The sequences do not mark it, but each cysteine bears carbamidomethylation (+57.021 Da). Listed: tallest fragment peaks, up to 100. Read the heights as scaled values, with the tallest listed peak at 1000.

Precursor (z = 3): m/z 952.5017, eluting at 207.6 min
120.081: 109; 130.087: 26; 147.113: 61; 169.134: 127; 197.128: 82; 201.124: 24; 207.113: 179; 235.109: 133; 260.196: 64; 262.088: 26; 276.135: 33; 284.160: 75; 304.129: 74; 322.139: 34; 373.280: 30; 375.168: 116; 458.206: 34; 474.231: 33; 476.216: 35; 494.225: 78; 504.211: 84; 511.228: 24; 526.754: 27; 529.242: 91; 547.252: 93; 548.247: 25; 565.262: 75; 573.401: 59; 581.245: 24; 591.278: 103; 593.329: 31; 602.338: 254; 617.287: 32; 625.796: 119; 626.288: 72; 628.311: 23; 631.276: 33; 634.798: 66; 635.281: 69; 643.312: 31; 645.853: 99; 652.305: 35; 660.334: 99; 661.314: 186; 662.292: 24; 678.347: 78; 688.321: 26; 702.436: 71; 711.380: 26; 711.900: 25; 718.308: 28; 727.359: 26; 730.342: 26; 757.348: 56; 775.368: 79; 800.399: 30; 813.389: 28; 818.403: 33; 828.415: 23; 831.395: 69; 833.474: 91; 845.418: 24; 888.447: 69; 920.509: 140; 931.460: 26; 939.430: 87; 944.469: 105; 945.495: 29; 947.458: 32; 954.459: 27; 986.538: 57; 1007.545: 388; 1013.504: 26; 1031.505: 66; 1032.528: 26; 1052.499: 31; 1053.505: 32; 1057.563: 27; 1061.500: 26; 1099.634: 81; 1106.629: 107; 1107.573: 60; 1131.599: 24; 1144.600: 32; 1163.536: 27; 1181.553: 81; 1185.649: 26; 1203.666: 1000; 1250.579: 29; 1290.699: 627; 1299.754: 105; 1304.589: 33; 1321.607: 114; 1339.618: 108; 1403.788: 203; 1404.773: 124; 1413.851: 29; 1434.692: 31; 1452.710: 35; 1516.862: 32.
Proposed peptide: SFSATALNM[Oxidation]LESALLSPVSSMESLLLK [secure, 99%]
Mods: oxidation on M9 | Molecular formula: C125H211N29O42S2 | Precursor mass error: +4.4 ppm | Cleavages seen: 21 of 26 | Taxon: Homo sapiens | Order not shown by the fragments: S1-F2, A4-T5, N8-M9, S12-A13, S23-L24
Marked peaks:
1203.666,y11
1290.699,y12
1007.545,y9
602.338,y11++
1403.788,y13
207.113,a2
920.509,y8
235.109,b2
169.134,int. PV-CO
375.168,b4-H2O
1321.607,b13-H2O
120.081,imm F
1339.618,b13
1106.629,y10
645.853,y12++
660.334,b7-H2O
547.252,b6-H2O
833.474,y7
939.430,b9
504.211,int. NM[Oxidation]LE
197.128,int. PV
1181.553,b11
775.368,b8-NH3
678.347,b7
494.225,b5
284.160,int. SPV
565.262,b6
304.129,b3-H2O
702.436,y6
260.196,y2
147.113,y1
573.401,y5
1452.710,b14
476.216,b5-H2O
322.139,b3
631.276,int. PVSSME
1516.862,y14
1053.505,b10 isotope
1052.499,b10
1434.692,b14-H2O
593.329,y11-H2O++
373.280,y3
1250.579,b12-H2O
1163.536,b11-H2O
1185.649,y11-H2O
130.087,y1-NH3
262.088,int. NM[Oxidation]
201.124,int. LS

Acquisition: organism=Homo sapiens. Digestion was done with trypsin. Fragmentation by HCD.